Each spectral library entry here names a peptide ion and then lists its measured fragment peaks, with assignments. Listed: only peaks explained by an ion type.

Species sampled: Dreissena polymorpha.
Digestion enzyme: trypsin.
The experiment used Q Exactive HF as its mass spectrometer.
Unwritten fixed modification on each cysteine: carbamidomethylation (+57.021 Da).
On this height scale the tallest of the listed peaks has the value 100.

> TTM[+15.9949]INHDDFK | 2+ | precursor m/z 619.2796
86.097	42	Imm-L/I
110.072	24	Imm-H
120.081	18	Imm-F
129.102	100	y1-H2O
130.087	75	y1-NH3
147.113	65	y1
175.107	36	a2
185.093	18	b2-H2O
203.102	20	b2
249.090	7	TM[+15.9949] internal
276.170	5	y2-H2O
294.181	90	y2
332.129	6	b3-H2O
368.120	8	HDD internal
409.210	7	y3
482.164	17	NHDD internal
518.232	6	y8++
524.235	9	y4
661.292	20	y5
775.341	31	y6
880.378	7	b8-CH4SO
888.419	20	y7
944.373	8	b8
971.455	26	y8-CH4SO
1035.460	7	y8
Chance of being right: 0.99

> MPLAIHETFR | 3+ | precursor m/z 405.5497
84.045	4	Imm-E-H2O
86.097	43	Imm-L/I
104.053	100	Imm-M
110.071	57	Imm-H
112.087	4	Imm-R-NH3
120.081	61	Imm-F
157.134	11	LA-CO internal
158.092	5	y1-NH3
175.119	64	y1
183.149	43	PL-CO internal
185.129	7	LA internal
211.144	25	PL internal
267.108	8	HE internal
282.181	37	PLA internal
322.186	11	y2
345.171	48	y5++
361.868	5	y9+++
401.714	9	y6++
423.235	23	y3
435.271	8	LAIH internal
437.229	9	y7++
493.773	11	y8++
552.279	39	y4
689.334	38	y5
802.413	14	y6
873.457	30	y7
986.541	11	y8
Chance of being right: 0.99

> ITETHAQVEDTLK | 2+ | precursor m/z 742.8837
110.071	59	Imm-H
129.102	49	y1-H2O
130.086	56	y1-NH3
147.113	79	y1
187.144	49	a2
197.128	34	b2-H2O
200.103	7	AQ internal
209.103	13	HA internal
213.088	6	TE-H2O internal
215.139	31	b2
231.097	7	TE internal
239.115	20	TH internal
260.197	40	y2
310.150	5	THA internal
326.170	28	b3-H2O
332.144	14	TET internal
361.244	48	y3
368.156	6	ETH internal
469.206	5	TETH internal
476.272	29	y4
520.771	49	y9++
554.291	25	a5
564.273	7	b5-H2O
571.295	33	y10++
582.286	20	b5
605.314	24	y5
613.280	5	b11++
626.811	13	y11-H2O++
635.813	20	y11++
653.321	34	b6
677.334	15	y12-H2O++
686.346	43	y12++
704.381	28	y6
733.873	17	p-H2O++
781.370	29	b7
814.434	8	y7-H2O
815.423	22	y7-NH3
832.445	31	y7
880.447	18	b8
903.479	100	y8
1009.484	6	b9
1040.542	54	y9
1124.521	21	b10
1141.587	22	y10
1207.562	19	b11-H2O
1225.566	19	b11
1270.627	20	y11
1371.649	6	y12
Chance of being right: 0.99

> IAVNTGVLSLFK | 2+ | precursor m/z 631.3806
87.056	2	Imm-N
120.081	24	Imm-F
129.103	18	y1-H2O
130.086	6	y1-NH3
143.118	15	AV-CO internal
147.113	13	y1
157.134	55	a2
171.113	11	AV internal
183.113	2	LS-H2O internal
185.129	100	b2
201.124	3	LS internal
214.119	13	VN internal
216.098	9	NT internal
273.118	2	NTG internal
276.171	3	y2-H2O
284.196	7	b3
285.157	2	AVN internal
294.182	19	y2
297.156	2	VNT-H2O internal
315.167	2	VNT internal
372.187	6	VNTG internal
407.264	6	y3
480.778	9	y9-H2O++
494.299	24	y4
530.315	4	y10-H2O++
607.383	22	y5
706.451	6	y6
763.475	29	y7
864.522	30	y8
960.555	10	y9-H2O
961.542	13	y9-NH3
978.559	40	y9
1059.623	2	y10-H2O
1060.614	7	y10-NH3
1077.635	21	y10
1148.679	12	y11
Chance of being right: 0.99

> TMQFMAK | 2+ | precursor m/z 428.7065
74.061	49	a1
84.045	21	Imm-Q-NH3
84.081	32	Imm-K-NH3
101.071	40	Imm-Q
104.053	84	Imm-M
120.081	22	Imm-F
129.102	32	y1-H2O
130.087	16	y1-NH3
147.113	35	y1
200.139	8	y2-H2O
205.101	100	a2
218.150	40	y2
233.094	11	b2
349.189	31	y3
361.156	3	b3
478.210	3	QFMA internal
496.259	27	y4
607.291	34	y5-NH3
624.316	21	y5
755.362	8	y6
Chance of being right: 0.99